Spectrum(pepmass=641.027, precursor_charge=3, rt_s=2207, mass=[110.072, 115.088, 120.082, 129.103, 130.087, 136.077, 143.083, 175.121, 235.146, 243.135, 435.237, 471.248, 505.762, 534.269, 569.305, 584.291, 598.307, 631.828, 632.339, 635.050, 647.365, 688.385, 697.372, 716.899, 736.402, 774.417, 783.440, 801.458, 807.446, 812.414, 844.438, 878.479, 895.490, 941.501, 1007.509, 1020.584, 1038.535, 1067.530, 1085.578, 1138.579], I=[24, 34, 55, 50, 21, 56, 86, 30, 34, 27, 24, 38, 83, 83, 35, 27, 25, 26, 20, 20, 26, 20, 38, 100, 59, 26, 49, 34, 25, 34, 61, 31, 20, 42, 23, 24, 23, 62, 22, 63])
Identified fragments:
m/z 175.121: y1
m/z 435.237: y3
m/z 736.402: y6
m/z 807.446: y7
m/z 878.479: y8
m/z 1007.509: y9
m/z 688.385: b7
m/z 801.458: b8
m/z 632.339: y5-NH3
m/z 783.440: b8-H2O
m/z 120.082: imm F
m/z 136.077: imm Y
Interpretation: FKNGAIGLIEAASTIYPR (strong)
Mods: none
Molecular formula: C88H141N23O25
Monoisotopic mass: 1920.0469 Da
Explained intensity: 27%
Bonds covered: 8 of 17
From protein: Myo-inositol 2-dehydrogenase (DEACI_0262, A0A8S0XAA5)
Species: Acididesulfobacillus acetoxydans
Observed mass: 1920.059 Da
Order taken from the database: F1-G7, S13-I15, Y16-P17

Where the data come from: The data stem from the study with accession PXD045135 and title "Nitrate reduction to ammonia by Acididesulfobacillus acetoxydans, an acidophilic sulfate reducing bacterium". Source species: Acididesulfobacillus acetoxydans. Sample conditions: strain: DSM 29876; material: cells; medium: anoxic basal medium with glycerol and yeast extract; time: mid-exponential phase; treatment: nitrate as electron acceptor (20 mM nitrate). Digested with trypsin. Fragmentation: HCD; instrument: Orbitrap Exploris 480.